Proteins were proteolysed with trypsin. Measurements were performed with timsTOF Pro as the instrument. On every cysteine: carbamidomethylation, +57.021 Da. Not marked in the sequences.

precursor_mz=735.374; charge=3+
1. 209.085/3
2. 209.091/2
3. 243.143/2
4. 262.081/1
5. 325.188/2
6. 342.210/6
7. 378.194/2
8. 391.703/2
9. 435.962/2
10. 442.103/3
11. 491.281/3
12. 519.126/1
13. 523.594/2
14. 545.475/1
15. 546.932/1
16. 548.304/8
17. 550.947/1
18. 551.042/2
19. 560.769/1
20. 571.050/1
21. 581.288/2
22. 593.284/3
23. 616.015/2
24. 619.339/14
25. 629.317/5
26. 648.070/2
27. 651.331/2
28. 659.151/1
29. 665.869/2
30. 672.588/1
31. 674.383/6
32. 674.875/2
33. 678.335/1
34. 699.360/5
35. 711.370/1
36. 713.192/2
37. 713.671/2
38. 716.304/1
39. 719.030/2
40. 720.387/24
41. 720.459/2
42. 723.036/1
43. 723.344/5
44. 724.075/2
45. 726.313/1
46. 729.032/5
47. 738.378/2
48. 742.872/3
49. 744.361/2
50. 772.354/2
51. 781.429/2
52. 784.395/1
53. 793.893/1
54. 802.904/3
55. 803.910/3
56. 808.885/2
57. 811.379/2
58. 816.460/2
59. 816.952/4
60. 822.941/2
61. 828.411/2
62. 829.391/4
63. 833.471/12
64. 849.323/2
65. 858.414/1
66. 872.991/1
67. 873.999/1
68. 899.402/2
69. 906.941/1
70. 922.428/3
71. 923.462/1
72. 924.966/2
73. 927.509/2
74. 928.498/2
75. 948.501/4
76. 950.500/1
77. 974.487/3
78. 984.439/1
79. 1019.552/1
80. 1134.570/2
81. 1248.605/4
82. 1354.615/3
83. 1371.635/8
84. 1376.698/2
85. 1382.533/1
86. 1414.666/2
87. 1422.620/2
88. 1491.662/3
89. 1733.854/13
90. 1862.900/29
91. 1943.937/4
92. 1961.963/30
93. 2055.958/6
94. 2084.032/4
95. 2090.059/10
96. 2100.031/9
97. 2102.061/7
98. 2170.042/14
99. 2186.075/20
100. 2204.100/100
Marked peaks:
- 378.194: y4
- 491.281: y5
- 548.304: y6
- 619.339: y7
- 720.387: y8
- 833.471: y9
- 948.501: y10
- 1248.605: y13
- 1376.698: y14
- 802.904: y16++
- 1733.854: y17
- 1862.900: y18
- 1961.963: y19
- 2090.059: y20
- 243.143: b2
- 342.210: b3
- 699.360: b6
- 828.411: b7
- 593.284: b10++
- 1371.635: b12
- 742.872: b13++
- 744.361: y15-H2O++
- 793.893: y16-H2O++
- 858.414: y17-H2O++
- 1943.937: y19-H2O
- 325.188: b3-NH3
- 811.379: b7-NH3
- 1354.615: b12-NH3
- 2204.100: prec
Proposed sequence: NKVEEVEKDNADLTAGLSGSK (0.99)
PTMs: none
Calculated monoisotopic mass: 2203.0968 Da
Bond coverage: 16 of 20
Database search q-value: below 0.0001
Residues the ladder does not order: D9-N10, S18-K21